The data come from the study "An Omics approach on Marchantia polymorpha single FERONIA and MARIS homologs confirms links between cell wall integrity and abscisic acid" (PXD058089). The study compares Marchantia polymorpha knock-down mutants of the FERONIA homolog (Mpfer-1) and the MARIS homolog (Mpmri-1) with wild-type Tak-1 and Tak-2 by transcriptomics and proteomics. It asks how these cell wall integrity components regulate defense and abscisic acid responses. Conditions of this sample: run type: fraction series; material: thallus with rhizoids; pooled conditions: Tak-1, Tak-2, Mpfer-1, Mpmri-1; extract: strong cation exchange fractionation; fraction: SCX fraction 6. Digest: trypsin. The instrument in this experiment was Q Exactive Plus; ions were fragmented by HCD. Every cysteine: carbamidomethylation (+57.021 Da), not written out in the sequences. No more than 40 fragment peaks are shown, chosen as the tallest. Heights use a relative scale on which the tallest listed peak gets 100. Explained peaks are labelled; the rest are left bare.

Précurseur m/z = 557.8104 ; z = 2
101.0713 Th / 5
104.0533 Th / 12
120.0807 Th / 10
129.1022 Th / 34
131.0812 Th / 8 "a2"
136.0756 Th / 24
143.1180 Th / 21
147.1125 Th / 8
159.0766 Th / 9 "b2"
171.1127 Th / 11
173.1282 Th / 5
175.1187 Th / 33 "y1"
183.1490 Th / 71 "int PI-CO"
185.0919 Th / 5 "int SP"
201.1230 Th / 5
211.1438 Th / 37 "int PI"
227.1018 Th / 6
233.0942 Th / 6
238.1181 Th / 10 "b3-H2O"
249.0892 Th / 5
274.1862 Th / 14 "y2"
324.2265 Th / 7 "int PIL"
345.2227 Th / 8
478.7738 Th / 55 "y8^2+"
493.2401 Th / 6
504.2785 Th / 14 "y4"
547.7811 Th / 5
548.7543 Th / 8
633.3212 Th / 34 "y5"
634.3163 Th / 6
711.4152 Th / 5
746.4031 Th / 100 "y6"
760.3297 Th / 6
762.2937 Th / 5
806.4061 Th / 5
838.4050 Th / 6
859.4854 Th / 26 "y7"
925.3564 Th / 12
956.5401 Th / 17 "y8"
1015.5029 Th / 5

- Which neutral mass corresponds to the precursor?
  1113.606 Da, found by subtracting 1.00728 from the m/z and multiplying the difference by 2.

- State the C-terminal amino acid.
  Arginine (R).

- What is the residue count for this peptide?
  Residues: 10.

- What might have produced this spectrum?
  ASPILETEVR [high, 99%]

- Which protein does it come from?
  RimM N-terminal domain-containing protein (AXG93_154s1740, A0A176VIJ4), residues 89 to 98.

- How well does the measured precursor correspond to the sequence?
  The calculated value is m/z 557.8088, and the resulting error is +2.9 ppm.

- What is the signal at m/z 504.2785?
  m/z: 504.2785 | Ion: y4 | Description: the last 4 residues (TEVR), charge 1+

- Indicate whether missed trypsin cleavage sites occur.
  There are none.